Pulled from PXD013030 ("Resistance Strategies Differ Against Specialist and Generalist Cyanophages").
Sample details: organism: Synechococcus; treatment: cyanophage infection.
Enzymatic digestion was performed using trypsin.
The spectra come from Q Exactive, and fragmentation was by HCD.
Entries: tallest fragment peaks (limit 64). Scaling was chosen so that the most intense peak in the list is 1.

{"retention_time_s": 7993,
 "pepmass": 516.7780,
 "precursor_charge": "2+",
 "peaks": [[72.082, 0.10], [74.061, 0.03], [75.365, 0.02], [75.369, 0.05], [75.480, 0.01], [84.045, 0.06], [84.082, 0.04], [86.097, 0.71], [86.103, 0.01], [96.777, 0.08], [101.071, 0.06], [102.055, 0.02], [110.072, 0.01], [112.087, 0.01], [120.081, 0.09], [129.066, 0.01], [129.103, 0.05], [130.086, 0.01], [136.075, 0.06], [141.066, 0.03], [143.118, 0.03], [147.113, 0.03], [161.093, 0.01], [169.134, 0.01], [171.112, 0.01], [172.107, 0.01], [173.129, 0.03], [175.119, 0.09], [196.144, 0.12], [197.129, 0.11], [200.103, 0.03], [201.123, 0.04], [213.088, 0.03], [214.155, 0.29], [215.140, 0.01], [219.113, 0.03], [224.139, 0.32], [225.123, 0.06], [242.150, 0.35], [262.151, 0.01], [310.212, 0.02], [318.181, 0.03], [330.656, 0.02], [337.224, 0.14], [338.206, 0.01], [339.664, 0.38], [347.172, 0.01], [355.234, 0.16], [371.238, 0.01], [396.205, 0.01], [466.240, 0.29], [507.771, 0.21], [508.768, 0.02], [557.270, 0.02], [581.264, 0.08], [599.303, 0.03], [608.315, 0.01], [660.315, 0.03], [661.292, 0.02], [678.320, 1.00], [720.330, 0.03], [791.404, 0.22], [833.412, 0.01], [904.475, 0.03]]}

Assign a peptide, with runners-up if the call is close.
  QLIPDGFSR, 99%

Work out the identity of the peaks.
y6+ 678.320 | imm. L/I 86.097 | y6++ 339.664 | b2+ 242.150 | b2-H2O+ 224.139 | a2+ 214.155 | y4+ 466.240 | y7+ 791.404 | prec-H2O++ 507.771 | b3+ 355.234 | b3-H2O+ 337.224 | y1+ 175.119 | imm. F 120.081 | y5+ 581.264 | b2-NH3+ 225.123 | imm. Q-NH3 84.045 | a1+ 101.071 | internal PD 213.088 | y6-H2O+ 660.315 | y6-H2O++ 330.656 | y6-NH3+ 661.292 | b3-NH3+ 338.206 | y7++ 396.205 | imm. R-NH3 112.087 | y2+ 262.151

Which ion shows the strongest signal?
m/z 678.320 is identified as y6+, representing the last 6 residues (PDGFSR), charge 1+.

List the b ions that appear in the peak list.
b2 and b3.

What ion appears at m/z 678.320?
m/z 678.320 represents y6+, namely the last 6 residues (PDGFSR), charge 1+.

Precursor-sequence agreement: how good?
theoretical_mz=516.7773; error=+1.4 ppm.